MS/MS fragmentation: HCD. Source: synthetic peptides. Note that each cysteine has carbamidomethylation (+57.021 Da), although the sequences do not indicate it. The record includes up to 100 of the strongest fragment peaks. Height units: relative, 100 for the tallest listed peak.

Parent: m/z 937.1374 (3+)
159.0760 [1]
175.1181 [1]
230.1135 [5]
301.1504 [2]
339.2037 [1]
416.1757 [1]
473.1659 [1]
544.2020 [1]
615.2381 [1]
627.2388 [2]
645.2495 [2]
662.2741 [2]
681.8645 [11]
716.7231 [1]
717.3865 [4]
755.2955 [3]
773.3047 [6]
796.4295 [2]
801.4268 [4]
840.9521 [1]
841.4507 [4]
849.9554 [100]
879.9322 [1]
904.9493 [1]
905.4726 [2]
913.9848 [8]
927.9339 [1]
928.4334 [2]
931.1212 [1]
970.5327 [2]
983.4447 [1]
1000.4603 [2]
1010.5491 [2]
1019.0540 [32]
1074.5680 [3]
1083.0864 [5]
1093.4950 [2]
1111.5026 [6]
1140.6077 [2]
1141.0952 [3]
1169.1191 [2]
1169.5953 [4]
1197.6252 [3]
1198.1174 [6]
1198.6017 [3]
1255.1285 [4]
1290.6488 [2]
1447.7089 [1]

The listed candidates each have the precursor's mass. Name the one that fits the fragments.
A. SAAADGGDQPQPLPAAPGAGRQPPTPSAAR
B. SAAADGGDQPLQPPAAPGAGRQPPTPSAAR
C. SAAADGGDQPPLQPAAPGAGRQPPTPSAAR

The peptide is SAAADGGDQPLQPPAAPGAGRQPPTPSAAR (B).

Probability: 0.99
Annotation: y1 175.1181, y8 796.4295, y14++ 681.8645, y15++ 717.3865, y17++ 801.4268, y18++ 849.9554, y19++ 913.9848, y20++ 970.5327, y21++ 1019.0540, y22++ 1083.0864, y23++ 1140.6077, y24++ 1169.1191, y25++ 1197.6252, y26++ 1255.1285, y27++ 1290.6488, b2 159.0760, b3 230.1135, b4 301.1504, b5 416.1757, b8 645.2495, b9 773.3047, b11 983.4447, b12 1111.5026, y18-H2O++ 840.9521, y18-NH3++ 841.4507, y19-NH3++ 905.4726, y21-NH3++ 1010.5491, y22-NH3++ 1074.5680, b8-H2O 627.2388, b9-H2O 755.2955, b12-H2O 1093.4950, precursor-H2O+++ 931.1212, QPL internal 339.2037, y25++ isotope 1198.1174